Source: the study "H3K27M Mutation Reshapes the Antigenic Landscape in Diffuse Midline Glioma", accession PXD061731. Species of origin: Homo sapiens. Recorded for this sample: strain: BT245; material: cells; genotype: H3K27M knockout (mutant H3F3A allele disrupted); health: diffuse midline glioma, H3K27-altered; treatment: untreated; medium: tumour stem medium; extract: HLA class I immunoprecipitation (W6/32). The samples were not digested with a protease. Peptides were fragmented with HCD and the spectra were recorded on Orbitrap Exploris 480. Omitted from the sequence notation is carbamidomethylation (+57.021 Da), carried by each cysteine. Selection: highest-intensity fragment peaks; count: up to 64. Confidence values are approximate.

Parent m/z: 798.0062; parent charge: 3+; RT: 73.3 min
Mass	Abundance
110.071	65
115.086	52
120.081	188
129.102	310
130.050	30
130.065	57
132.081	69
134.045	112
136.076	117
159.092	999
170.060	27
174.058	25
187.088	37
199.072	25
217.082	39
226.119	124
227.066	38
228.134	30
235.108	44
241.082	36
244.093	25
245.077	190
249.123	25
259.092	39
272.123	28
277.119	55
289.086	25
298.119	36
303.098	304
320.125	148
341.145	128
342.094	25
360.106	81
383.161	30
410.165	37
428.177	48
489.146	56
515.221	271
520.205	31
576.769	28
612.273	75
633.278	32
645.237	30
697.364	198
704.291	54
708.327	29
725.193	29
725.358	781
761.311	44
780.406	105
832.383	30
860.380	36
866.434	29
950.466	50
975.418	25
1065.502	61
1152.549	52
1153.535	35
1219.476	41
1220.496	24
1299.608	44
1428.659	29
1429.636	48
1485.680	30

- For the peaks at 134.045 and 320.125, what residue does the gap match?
  The separation is 186.080, consistent with tryptophan (W) at residue mass 186.079.

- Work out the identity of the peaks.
  134.045 is y1; 320.125 is y2; 515.221 is b4; 612.273 is b5; 725.358 is b6; 950.466 is b8; 1065.502 is b9; 1152.549 is b10; 576.769 is b10++; 1299.608 is b11; 1428.659 is b12; 1485.680 is b13; 383.161 is b3-NH3; 708.327 is b6-NH3; 697.364 is a6; 217.082 is internal ED-CO; 226.119 is internal PQ; 227.066 is internal ED-H2O; 235.108 is internal SF; 244.093 is internal QD; 245.077 is internal ED; 249.123 is internal FE-CO; 272.123 is internal GVD; 277.119 is internal FE; 341.145 is internal PQD; 342.094 is internal DED-H2O; 360.106 is internal DED; 428.177 is internal PQDS; 489.146 is internal DEDE; 704.291 is internal PQDSFE; 120.081 is F immonium; 159.092 is W immonium

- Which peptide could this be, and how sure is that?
  NREDPLPQDSFEGVDEDEWD, 0.99

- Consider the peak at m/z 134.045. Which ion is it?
  You are looking at y1 at m/z 134.045, which corresponds to the last residue (D), charge 1+.

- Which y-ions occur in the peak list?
  y1 and y2.

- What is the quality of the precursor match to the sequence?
  Compared with the calculated m/z (797.9998), the error amounts to +8.1 ppm.